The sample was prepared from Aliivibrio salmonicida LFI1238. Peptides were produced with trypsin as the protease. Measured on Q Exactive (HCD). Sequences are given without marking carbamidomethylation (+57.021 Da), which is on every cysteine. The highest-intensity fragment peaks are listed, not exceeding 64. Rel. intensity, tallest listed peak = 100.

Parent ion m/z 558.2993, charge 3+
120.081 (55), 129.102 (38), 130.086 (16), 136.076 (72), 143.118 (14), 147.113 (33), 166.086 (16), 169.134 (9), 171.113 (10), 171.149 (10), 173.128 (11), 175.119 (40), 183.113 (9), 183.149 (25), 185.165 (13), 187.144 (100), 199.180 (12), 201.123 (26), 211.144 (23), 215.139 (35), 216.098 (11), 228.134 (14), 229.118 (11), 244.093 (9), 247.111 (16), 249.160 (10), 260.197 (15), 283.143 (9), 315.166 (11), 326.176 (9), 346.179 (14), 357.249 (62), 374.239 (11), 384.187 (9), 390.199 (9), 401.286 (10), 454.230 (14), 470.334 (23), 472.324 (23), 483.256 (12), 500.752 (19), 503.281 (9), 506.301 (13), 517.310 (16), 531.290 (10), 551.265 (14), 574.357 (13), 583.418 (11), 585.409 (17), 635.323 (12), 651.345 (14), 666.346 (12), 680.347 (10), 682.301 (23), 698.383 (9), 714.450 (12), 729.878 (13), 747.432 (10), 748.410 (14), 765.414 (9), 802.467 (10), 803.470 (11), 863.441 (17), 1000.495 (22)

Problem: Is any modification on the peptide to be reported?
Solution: Yes. Mods: oxidation on M4.

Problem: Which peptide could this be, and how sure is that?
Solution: TLVM[Oxidation]VLHDINQAFR (confidence 0.99)

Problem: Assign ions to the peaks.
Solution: 120.08 -> F immonium | 175.12 -> y1 | 187.14 -> a2 | 215.14 -> b2 | 346.18 -> int(VM[Oxidation]V) | 500.75 -> y8^2 | 635.32 -> y5 | 680.35 -> y11^2 | 729.88 -> y12^2 | 748.41 -> y6 | 863.44 -> y7 | 1000.50 -> y8
Looks chimeric with: VPTANVSVVDLTVNLK, charge 3, m/z 556.99; its peaks: 147.11 -> y1 | 260.20 -> y2 | 374.24 -> y3 | 483.26 -> b5 | 574.36 -> y5 | 802.47 -> y7